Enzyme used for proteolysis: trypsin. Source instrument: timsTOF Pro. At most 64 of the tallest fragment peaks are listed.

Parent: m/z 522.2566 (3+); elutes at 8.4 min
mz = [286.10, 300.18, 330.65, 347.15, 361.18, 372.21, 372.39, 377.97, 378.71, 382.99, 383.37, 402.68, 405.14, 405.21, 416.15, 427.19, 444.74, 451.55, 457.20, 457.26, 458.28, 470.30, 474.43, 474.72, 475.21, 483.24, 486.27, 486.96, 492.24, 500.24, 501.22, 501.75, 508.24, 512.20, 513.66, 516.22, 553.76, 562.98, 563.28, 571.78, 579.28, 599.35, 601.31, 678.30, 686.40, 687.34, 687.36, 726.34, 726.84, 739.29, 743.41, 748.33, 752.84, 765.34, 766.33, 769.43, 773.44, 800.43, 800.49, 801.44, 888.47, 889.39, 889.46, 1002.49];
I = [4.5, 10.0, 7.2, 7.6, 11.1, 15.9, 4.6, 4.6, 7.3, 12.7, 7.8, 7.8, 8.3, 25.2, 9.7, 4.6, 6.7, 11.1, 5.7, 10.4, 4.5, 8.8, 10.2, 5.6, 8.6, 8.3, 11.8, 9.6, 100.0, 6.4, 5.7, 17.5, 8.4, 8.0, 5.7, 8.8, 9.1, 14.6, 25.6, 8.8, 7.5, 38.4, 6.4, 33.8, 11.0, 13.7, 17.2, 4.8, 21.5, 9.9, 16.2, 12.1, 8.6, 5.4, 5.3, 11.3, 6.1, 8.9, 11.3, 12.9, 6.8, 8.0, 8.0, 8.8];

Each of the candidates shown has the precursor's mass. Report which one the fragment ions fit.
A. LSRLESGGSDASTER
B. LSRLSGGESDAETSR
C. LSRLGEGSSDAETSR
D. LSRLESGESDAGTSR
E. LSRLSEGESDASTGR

A. Matches (b and y ions) = 14 for A, 9 for B, 9 for C, 6 for D and 4 for E.

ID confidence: firm
Matched peaks:
- 492.24: y(4)
- 599.35: b(5)
- 678.30: y(6)
- 563.28: y(5)
- 405.21: y(3)
- 501.75: b(10)(2+)
- 743.41: b(7)
- 372.21: b(7)(2+)
- 486.27: int(SRLE)
- 300.18: b(5)(2+)
- 800.43: b(8)
- 470.30: b(4)
- 571.78: b(12)-18(2+)
- 1002.49: b(10)
- 475.21: y(4)-17
- 402.68: y(8)-18(2+)
- 330.65: y(6)-18(2+)
- 765.34: y(7)
- 726.34: y(14)(2+)